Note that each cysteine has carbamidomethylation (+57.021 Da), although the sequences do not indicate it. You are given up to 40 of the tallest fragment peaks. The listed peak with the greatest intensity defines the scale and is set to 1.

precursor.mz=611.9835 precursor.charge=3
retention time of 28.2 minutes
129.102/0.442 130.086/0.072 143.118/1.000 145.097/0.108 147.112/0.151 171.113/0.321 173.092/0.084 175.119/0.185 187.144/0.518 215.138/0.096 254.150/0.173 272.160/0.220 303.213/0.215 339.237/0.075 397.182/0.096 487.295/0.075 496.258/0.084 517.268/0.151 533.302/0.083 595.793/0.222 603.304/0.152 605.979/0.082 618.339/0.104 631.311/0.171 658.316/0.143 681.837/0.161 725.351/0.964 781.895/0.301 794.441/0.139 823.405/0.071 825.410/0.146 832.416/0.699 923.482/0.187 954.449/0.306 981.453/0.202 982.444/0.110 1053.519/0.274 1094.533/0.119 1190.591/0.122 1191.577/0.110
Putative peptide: GITISTAHVEYETEKR - 99%
Mods: none
Error: +1.0 ppm
Cleavages seen: 12 of 15
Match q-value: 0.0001
Assignments: 175.119 y1 +R, 303.213 y2 +K, 533.302 y4 +TE, 825.410 y6 +YE, 954.449 y7 +E, 1053.519 y8 +V, 595.793 y9(2+) +H, 631.311 y10(2+) +A, 681.837 y11(2+) +T, 725.351 y12(2+) +S, 781.895 y13(2+) +I, 832.416 y14(2+) +T, 171.113 b2 +GI, 272.160 b3 +T, 823.405 y14-H2O(2+), 254.150 b3-H2O, 496.258 b10-H2O(2+), 143.118 a2, 605.979 prec-H2O(3+), 145.097 int. TA-CO, 173.092 int. TA, 187.144 int. IT-CO, 215.138 int. IT, 397.182 int. STAH

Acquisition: Protease used: trypsin.